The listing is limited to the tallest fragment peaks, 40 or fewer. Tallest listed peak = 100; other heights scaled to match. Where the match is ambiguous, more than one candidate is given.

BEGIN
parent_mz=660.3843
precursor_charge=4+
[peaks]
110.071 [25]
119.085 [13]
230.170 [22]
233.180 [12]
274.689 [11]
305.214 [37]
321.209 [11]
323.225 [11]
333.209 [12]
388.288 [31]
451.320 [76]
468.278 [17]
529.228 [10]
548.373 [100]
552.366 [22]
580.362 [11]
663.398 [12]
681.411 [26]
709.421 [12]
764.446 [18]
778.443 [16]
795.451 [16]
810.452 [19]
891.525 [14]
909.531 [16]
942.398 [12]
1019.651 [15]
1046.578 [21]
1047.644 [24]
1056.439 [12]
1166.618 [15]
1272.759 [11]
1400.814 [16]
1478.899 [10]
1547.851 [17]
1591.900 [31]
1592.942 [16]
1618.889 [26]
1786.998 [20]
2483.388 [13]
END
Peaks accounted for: y1 +K[+304.2071] (451.320), y2 +P (548.373), y2++ (274.689), y4 +SE (764.446), b1 +[+304.2071]-Y (468.278), b3 +QL (709.421), b5 +SI (909.531), b7 +HK[+304.2071] (1478.899), b8 +N (1592.942), b4-H2O (778.443), b5-H2O (891.525), b10-NH3 (1786.998), Imm-H (110.071), whole tag (305.214)
Interpretation: [+304.2071]-YQLSIHK[+304.2071]NPNASEPK[+304.2071] 0.99
Formula: C100[13C]21H195N25[15N]6O33
Calculated mass: 2637.5060 Da
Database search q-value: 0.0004
Source protein: Sodium/potassium-transporting ATPase subunit alpha-1 (Atp1a1, Q8VDN2)
Organism: Mus musculus
Measured neutral mass: 2637.508 Da
Stretches of unproven order: Q2-L3, S4-I5, H6-K7, P9-A11, S12-E13

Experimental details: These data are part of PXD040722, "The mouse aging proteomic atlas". The sample derives from Mus musculus. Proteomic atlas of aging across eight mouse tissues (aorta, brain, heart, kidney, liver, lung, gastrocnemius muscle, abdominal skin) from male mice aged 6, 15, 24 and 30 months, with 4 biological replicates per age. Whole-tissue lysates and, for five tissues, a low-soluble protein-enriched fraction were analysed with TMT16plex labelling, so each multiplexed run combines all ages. Sample details: strain: C57BL/6J; genotype: wild type; mixed in run: ages 6, 15, 24 and 30 months. The proteins were cleaved with trypsin. The measurements were made on Orbitrap Fusion Lumos.